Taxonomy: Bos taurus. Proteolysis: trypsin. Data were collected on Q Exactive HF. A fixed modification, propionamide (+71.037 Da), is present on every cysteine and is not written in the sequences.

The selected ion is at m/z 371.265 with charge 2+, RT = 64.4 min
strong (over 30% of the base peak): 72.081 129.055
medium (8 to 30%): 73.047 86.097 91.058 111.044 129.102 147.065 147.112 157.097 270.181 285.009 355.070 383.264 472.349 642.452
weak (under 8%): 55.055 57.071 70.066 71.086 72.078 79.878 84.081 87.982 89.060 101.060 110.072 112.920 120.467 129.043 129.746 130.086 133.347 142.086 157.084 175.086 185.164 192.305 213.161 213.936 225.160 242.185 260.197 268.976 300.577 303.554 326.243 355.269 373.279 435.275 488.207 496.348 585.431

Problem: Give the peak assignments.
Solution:
mz,ion
147.112,y1 +K
260.197,y2 +L
373.279,y3 +L
472.349,y4 +V
585.431,y5 +L
642.452,y6 +G
157.097,b2 +VG
270.181,b3 +L
130.086,y1-17
355.269,y3-18
129.102,a2
242.185,a3
185.164,LV-28 internal
213.161,LV internal
326.243,LVL internal
383.264,GLVL internal
72.081,imm(V)
84.081,imm(K-17)
86.097,imm(L/I)

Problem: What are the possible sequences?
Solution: VGLVLLK
How sure: 99%
Other possibilities: -

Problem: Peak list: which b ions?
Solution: b2 and b3.

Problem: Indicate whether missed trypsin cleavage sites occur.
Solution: There are none.